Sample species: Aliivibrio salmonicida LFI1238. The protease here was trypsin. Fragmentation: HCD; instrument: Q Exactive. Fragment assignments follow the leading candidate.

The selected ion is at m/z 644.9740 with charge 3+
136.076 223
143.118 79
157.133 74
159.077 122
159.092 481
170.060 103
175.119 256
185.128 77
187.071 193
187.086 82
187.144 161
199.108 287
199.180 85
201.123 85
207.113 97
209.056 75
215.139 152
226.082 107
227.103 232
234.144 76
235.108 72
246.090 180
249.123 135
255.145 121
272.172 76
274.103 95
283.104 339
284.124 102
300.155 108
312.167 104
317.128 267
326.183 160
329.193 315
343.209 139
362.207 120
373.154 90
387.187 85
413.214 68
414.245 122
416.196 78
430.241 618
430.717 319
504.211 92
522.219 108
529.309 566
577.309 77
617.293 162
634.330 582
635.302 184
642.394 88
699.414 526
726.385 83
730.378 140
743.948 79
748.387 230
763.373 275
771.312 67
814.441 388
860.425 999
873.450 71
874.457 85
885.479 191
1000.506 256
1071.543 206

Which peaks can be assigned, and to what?
y1 175.12; y3 343.21; y4 414.25; y5 577.31; y6 634.33; y7 763.37; y8 860.43; y8++ 430.72; b2 246.09; b3 317.13; b4 416.20; y3-NH3 326.18; b7-NH3 771.31; int(PEG) 284.12; imm. Y 136.08; imm. W 159.09

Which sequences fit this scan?
MNAVWDAWVPEGYAPAR
Est. probability: 98%
Close rivals: nothing close
Probably mixed in: ITGDTFIIADADGLVTGPR, 3+, precursor 644.67. Ions: b2 215.14; y2 272.17; y3 329.19; b4 387.19; y4 430.24; y5 529.31; b6 635.30; y6 642.39; y7 699.41; b7 748.39; y8 814.44; y9 885.48; y10 1000.51; y11 1071.54